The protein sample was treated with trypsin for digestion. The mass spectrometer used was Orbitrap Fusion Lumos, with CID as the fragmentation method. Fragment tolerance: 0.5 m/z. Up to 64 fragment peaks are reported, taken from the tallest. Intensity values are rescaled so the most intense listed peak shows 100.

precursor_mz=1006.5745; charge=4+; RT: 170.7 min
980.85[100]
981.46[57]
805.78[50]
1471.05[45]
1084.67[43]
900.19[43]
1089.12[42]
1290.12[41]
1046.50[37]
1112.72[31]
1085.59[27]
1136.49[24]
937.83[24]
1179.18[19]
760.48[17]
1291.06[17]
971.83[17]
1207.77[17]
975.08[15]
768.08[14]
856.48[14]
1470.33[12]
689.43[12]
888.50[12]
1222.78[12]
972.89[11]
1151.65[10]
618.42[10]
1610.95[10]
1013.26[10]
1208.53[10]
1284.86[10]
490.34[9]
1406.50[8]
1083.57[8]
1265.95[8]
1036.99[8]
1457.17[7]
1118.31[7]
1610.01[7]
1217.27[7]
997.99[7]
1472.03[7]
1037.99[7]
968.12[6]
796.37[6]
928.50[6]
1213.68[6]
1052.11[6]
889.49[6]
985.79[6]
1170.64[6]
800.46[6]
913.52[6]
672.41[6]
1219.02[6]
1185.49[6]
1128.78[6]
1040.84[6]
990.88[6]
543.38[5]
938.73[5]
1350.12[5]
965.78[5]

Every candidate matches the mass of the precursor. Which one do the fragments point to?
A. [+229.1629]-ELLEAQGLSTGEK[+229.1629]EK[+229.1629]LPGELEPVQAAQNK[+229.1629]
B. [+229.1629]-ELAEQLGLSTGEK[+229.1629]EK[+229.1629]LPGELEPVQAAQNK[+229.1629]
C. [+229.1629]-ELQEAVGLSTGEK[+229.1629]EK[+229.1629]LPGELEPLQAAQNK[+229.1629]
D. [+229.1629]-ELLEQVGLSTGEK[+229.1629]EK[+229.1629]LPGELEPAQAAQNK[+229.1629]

It's B: [+229.1629]-ELAEQLGLSTGEK[+229.1629]EK[+229.1629]LPGELEPVQAAQNK[+229.1629]. Match counts for b and y ions: 28 for A, 32 for B, 11 for C and 11 for D.

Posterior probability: 0.99
Fragment annotation:
- y2, 490.34
- b3, 543.38
- y3, 618.42
- y4, 689.43
- y5, 760.48
- b15^3, 768.08
- b5, 800.46
- b16^3 or y13^2, 805.78
- y17^3, 856.48
- y6, 888.50
- y6+i, 889.49
- b19^3, 900.19
- b6, 913.52
- b20^3, 937.83
- b21^3, 980.85
- y15^2, 1040.84
- b8, 1083.57
- y8, 1084.67
- y8+i, 1085.59
- b25^3, 1112.72
- y25^3, 1118.31
- b15^2, 1151.65
- b9, 1170.64
- b16^2, 1207.77
- y9, 1213.68
- y28^3, 1222.78
- b18^2, 1284.86
- b21^2, 1470.33
- y21^2, 1471.05
- y13, 1610.01